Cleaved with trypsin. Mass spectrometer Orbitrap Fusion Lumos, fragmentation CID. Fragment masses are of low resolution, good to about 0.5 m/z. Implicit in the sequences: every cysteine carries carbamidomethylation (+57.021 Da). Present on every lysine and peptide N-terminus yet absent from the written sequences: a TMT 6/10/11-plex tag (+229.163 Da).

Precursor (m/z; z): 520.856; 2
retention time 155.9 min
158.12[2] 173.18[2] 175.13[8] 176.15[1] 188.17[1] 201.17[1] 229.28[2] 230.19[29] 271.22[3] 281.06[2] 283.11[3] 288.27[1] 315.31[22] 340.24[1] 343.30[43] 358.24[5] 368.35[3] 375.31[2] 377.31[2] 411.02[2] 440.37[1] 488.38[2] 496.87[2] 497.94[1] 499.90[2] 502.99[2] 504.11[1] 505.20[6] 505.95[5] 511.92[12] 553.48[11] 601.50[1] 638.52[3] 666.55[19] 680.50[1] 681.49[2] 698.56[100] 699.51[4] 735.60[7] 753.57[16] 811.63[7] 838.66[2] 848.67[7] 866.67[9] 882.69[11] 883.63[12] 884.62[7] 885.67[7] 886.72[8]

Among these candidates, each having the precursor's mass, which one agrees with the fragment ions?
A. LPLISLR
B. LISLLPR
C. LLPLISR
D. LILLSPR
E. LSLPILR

Option A, LPLISLR. b and y ion matches: 12 for A, 5 for B, 8 for C, 4 for D and 7 for E.

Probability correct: 85%
Runners-up: IPLLSIR (5%); LPLLSLR (5%)
Peak annotations for the leading candidate: 175.13 (y1) | 271.22 (y2-NH3) | 288.27 (y2) | 315.31 (a1) | 343.30 (b1) | 358.24 (y3-NH3) | 375.31 (y3) | 488.38 (y4) | 511.92 (parent-H2O++) | 553.48 (b3) | 638.52 (a4) | 666.55 (b4) | 698.56 (y6) | 699.51 (y6 isotope) | 735.60 (b5-H2O) | 753.57 (b5) | 848.67 (b6-H2O) | 866.67 (b6)